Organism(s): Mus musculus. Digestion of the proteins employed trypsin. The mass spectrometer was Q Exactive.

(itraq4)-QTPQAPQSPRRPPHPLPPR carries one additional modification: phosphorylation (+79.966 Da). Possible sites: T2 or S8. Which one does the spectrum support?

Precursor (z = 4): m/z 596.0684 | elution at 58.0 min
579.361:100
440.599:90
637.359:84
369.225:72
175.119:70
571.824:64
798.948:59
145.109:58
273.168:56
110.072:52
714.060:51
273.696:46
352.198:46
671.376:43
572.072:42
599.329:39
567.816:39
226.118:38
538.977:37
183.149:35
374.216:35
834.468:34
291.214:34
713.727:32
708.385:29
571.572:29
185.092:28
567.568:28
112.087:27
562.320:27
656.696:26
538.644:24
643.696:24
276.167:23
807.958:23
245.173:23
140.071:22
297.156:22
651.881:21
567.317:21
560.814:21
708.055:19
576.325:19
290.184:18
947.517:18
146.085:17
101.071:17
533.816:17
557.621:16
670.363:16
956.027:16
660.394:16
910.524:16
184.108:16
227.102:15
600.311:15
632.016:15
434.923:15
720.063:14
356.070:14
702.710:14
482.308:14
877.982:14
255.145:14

b2 at 374.216, b4 at 599.329 and b5 at 670.363 can be matched with the modification on S8, but not with it on T2. The modified site is S8, giving (itraq4)-QTPQAPQS(ph)PRRPPHPLPPR.

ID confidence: 99%
What each peak is:
175.119  y1 +R
369.225  y3 +PP
482.308  y4 +L
579.361  y5 +P
290.184  y5²⁺
910.524  y8 +PPH
533.816  y9²⁺ +R
660.394  y11²⁺ +PR
440.599  y11³⁺
273.168  b1 +(itraq4)-Q
374.216  b2 +T
599.329  b4 +PQ
670.363  b5 +A
255.145  y2-NH3
352.198  y3-NH3
651.881  y11-NH3²⁺
245.173  a1
571.572  precursor-H3PO4⁴⁺
297.156  internal PQA
101.071  immonium Q
110.072  immonium H
112.087  immonium R-NH3
145.109  intact tag
571.824  precursor-H3PO4⁴⁺+i
572.072  precursor-H3PO4⁴⁺+2i